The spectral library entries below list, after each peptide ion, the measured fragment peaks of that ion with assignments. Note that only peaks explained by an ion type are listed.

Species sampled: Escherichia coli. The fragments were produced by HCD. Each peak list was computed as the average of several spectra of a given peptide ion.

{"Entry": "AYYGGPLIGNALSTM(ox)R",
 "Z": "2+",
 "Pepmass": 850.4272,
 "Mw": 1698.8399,
 "mz": [136.0759, 175.1197, 207.1129, 212.1033, 235.1080, 325.1873, 510.2319, 594.8276, 623.3234, 694.3595, 704.3391, 722.3500, 733.3820, 801.4217, 808.4048, 835.4242, 865.4186, 914.5017, 978.5015, 979.4893, 1124.6301, 1188.6451, 1238.6833, 1245.6655, 1302.6829],
 "int": [79, 35, 38, 11, 22, 14, 18, 14, 18, 12, 10, 12, 9, 53, 12, 11, 100, 10, 31, 12, 15, 26, 14, 15, 16],
 "assignment": ["immonium Y", "y1", "a2", "internal GGP", "b2", "internal GGPL", "y4", "y11++", "y5", "y6", "b7-H2O", "b7", "y14++", "y8-CH4SO", "y7", "b8", "y8", "y9-CH4SO", "y9", "y9 isotope", "y11-CH4SO", "y11", "y13-CH4SO", "y12", "y13"]}
Reliability: almost certain

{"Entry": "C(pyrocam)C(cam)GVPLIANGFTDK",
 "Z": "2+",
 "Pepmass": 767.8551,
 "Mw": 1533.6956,
 "mz": [120.0806, 129.1020, 183.1487, 211.1436, 276.0465, 304.0414, 324.2268, 361.0624, 432.1360, 460.1301, 538.2908, 567.2755, 681.3175, 752.3547, 865.4389, 978.5221, 1075.5756],
 "int": [27, 39, 35, 45, 8, 34, 12, 77, 47, 17, 23, 11, 17, 40, 37, 9, 100],
 "assignment": ["immonium F", "y1-H2O", "internal PL-CO", "internal PL", "a2", "b2", "internal PLI", "b3", "a4", "b4", "y10++", "y5", "y6", "y7", "y8", "y9", "y10"]}
Reliability: almost certain

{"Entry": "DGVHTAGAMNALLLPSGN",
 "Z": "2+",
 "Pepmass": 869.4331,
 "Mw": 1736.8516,
 "mz": [129.1026, 133.0611, 157.0971, 167.0816, 173.0561, 183.1492, 185.0923, 190.0824, 211.1443, 224.1024, 227.1752, 242.1138, 277.1142, 355.1978, 356.1551, 357.1391, 374.1670, 409.1837, 477.7089, 487.2521, 504.7184, 510.2280, 513.2269, 563.2595, 569.7697, 581.2697, 638.2931, 709.3287, 840.3669, 954.4114, 1025.4474, 1110.5291, 1120.5254, 1121.5179, 1138.5332, 1234.5881, 1251.6207, 1364.7058],
 "int": [3, 8, 10, 3, 3, 4, 22, 7, 5, 6, 3, 12, 13, 3, 7, 15, 100, 4, 8, 17, 3, 5, 18, 3, 3, 4, 4, 9, 8, 9, 24, 4, 3, 3, 22, 3, 20, 12],
 "assignment": ["internal GV-CO", "y1", "internal GV", "internal PS-H2O", "b2", "internal LP-CO", "internal PS", "y2", "internal LP", "internal PSG-H2O", "internal LL", "internal PSG", "y3", "internal LPSG", "y4-H2O", "y4-NH3", "y4", "b4", "b10++", "y5", "b11-NH3++", "b5", "b11++", "b6-H2O", "b12++", "b6", "b7", "b8", "b9", "b10", "b11", "a12", "b12-H2O", "b12-H2O isotope", "b12", "b13-NH3", "b13", "b14"]}
Reliability: almost certain